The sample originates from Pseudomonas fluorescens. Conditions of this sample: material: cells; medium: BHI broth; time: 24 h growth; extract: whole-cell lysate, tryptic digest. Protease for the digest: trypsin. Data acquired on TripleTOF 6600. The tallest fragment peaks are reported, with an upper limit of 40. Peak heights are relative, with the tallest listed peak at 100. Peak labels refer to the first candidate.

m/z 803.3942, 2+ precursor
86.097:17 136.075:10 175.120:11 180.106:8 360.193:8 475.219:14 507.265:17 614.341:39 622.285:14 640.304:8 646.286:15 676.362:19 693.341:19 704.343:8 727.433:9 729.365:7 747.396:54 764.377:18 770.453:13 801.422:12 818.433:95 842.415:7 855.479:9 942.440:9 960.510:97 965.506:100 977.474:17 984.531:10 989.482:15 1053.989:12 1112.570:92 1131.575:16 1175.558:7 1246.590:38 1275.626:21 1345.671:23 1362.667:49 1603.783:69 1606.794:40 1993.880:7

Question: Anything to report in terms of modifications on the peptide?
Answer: Yes - oxidation on M2.

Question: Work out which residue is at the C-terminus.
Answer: R (arginine).

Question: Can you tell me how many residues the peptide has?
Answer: Number of residues: 14.

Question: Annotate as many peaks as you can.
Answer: 175.120 [y1], 507.265 [y4], 693.341 [y5], 764.377 [y6], 960.510 [y8], 1131.575 [y10], 1345.671 [y12], 360.193 [b3], 475.219 [b4], 646.286 [b6], 842.415 [b8], 1246.590 [b11], 729.365 [int(PVAWFQ)], 86.097 [immonium L/I]

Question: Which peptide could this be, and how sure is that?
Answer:
  IM[+15.9949]VDGNPVAWFQGR [high]

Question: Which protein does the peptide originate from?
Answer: Carbamoyltransferase (U0037_02380, A0ACD4XU88), residues 408 to 421 (other genes whose proteins hold it: 27).